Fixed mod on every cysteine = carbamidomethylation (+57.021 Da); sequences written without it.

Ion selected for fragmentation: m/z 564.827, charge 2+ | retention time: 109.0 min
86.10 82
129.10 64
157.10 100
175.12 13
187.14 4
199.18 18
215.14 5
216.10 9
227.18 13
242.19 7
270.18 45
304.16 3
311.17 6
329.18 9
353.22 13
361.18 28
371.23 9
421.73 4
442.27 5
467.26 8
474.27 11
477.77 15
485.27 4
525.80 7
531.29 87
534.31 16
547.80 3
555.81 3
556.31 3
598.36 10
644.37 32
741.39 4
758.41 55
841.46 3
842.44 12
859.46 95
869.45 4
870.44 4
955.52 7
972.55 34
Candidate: (+43.01)-LLTNLGLGER [probable]
PTMs: carbamylation on the N-terminus; Theoretical neutral mass: 1127.6299 Da; Share of listed intensity explained: 92%; Backbone bonds with an ion: 9 of 9; From protein: Zinc transporter ZIP10 (SLC39A10, Q9ULF5); Residues: 85-94
Peak identities: 86.10 [immonium L/I], 129.10 [a(1)], 157.10 [b(1)], 175.12 [y(1)], 187.14 [internal-LT-CO], 215.14 [internal-LT], 216.10 [internal-TN], 242.19 [a(2)], 270.18 [b(2)], 304.16 [y(2)], 311.17 [internal-LTN-H2O], 329.18 [internal-LTN], 353.22 [b(3)-H2O], 361.18 [y(3)], 371.23 [b(3)], 421.73 [y(8)-NH3++], 442.27 [internal-LTNL], 467.26 [b(4)-H2O], 474.27 [y(4)], 477.77 [y(9)-H2O++], 485.27 [b(4)], 531.29 [y(5)], 555.81 [prec-H2O++], 556.31 [prec-NH3++], 598.36 [b(5)], 644.37 [y(6)], 741.39 [y(7)-NH3], 758.41 [y(7)], 841.46 [y(8)-H2O], 842.44 [y(8)-NH3], 859.46 [y(8)], 955.52 [y(9)-NH3], 972.55 [y(9)]

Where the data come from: Species sampled: Homo sapiens. Sample details: strain: U2OS; extract: His10-SUMO-2 conjugate purification (denaturing). Protease used: trypsin. Fragmented by HCD.